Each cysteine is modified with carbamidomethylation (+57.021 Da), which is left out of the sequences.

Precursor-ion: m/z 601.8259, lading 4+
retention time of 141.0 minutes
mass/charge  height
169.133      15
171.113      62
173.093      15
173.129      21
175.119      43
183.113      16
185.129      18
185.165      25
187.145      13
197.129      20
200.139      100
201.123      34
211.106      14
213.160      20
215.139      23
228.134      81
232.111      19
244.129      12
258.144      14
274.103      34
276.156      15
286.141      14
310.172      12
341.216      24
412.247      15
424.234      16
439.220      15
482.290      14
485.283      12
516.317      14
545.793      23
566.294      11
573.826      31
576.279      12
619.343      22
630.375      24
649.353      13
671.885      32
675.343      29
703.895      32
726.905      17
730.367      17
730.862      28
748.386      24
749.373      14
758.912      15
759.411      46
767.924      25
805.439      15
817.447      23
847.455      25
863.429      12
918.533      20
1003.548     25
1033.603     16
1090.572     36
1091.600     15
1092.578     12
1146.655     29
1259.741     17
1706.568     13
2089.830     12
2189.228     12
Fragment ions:
175.119 y1
482.290 y4
619.343 y5
310.172 y5++
748.386 y6
847.455 y7
424.234 y7++
1003.548 y9
1090.572 y10
545.793 y10++
675.343 y12++
228.134 b2
341.216 b3
730.367 y6-H2O
730.862 y13-NH3++
211.106 b2-NH3
200.139 a2
244.129 internal VSG
What it could be:
* NILAITTTVQCVSGVVEHAVHR (probable, 90%)
Mods: only the fixed ones
Calculated mass: 2403.2693 Da
Precursor error: +2.2 ppm
Explained intensity: 38%
Bond coverage: 10 of 21
Taxon: Cupriavidus metallidurans
Precursor neutral mass: 2403.274 Da
Order taken from the database: N1-I2, A4-Q10, C11-V12, G14-V15, A19-H21
Apparently also in the isolation window: GIVQM(+15.99)LDLLRPIYEK [z=3] - b2 171.113, y2 276.156, y3 439.220, y5 649.353, y9 1146.655, y10 1259.741

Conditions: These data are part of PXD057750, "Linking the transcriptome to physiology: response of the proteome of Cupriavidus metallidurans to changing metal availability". The sample was taken from Cupriavidus metallidurans CH34. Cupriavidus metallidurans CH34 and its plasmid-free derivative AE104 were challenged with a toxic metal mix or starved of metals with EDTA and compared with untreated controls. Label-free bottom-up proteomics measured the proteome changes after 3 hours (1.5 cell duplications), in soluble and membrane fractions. Conditions of this sample: medium: Tris-buffered mineral salt medium with sodium gluconate. Digested with trypsin. Instrument used: Orbitrap Exploris 480. Fragmentation used: HCD.